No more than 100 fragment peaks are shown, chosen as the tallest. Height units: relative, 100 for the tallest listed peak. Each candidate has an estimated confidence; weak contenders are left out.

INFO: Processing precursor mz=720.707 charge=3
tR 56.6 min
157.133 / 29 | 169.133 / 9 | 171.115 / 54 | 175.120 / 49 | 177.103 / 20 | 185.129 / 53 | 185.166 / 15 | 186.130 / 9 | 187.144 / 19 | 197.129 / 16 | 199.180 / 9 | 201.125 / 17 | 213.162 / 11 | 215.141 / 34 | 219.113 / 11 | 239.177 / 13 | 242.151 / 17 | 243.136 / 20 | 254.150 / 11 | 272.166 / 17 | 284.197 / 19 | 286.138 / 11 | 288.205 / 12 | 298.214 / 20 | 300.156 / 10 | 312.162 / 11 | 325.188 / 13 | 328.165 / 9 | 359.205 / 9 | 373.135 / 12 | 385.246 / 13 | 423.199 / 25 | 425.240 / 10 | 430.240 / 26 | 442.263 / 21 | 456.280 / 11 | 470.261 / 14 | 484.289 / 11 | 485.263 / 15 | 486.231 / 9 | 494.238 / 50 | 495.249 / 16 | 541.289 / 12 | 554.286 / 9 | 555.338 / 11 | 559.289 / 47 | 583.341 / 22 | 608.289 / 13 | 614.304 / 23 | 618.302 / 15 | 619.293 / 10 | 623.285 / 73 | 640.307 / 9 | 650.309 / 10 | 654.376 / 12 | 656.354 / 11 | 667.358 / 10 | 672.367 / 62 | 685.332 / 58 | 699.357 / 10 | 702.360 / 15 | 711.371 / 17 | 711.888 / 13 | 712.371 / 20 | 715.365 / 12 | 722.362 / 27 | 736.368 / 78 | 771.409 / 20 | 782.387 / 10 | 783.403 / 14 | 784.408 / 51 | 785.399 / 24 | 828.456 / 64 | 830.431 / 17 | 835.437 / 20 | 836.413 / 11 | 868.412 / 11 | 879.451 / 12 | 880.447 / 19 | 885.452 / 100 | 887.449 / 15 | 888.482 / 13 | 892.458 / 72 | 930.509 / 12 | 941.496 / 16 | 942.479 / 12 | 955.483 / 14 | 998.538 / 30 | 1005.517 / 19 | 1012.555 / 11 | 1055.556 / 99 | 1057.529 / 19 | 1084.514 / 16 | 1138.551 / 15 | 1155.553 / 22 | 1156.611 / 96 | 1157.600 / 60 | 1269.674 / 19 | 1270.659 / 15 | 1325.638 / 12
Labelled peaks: y1 +R = 175.12, y3 +TM(ox) = 423.20, y4 +A = 494.24, y5 +E = 623.29, y6 +L = 736.37, y7 +V = 835.44, y8 +G = 892.46, b2 +AL = 185.13, b3 +L = 298.21, b6 +ADV = 583.34, b7 +A = 654.38, b10 +EN(deam)G = 955.48, b11 +E = 1084.51, b12 +A = 1155.55, b14 +LG = 1325.64, y3-CH4SO = 359.21, y4-CH4SO = 430.24, y5-CH4SO = 559.29, y6-CH4SO = 672.37, y8-CH4SO = 828.46, b9-H2O = 880.45, a2 = 157.13, int(ALG) = 242.15, int(ADV) = 286.14, int(LAD) = 300.16, int(AEN(deam)G) = 373.14
Possible sequences:
#1 ALLADVAEN(deam)GEALGVLEATM(ox)R (confidence 0.75)
Precursor neutral mass: 2159.099 Da

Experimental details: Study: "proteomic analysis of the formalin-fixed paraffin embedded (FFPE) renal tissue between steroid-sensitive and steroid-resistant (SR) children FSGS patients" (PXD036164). Sample: Homo sapiens. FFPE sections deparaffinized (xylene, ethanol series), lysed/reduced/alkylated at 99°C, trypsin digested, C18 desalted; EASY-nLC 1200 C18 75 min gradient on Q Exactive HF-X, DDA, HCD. Experimental condition: material: kidney biopsy, formalin-fixed paraffin-embedded; clinical group: focal segmental glomerulosclerosis (children). Enzyme: trypsin. These are HCD spectra.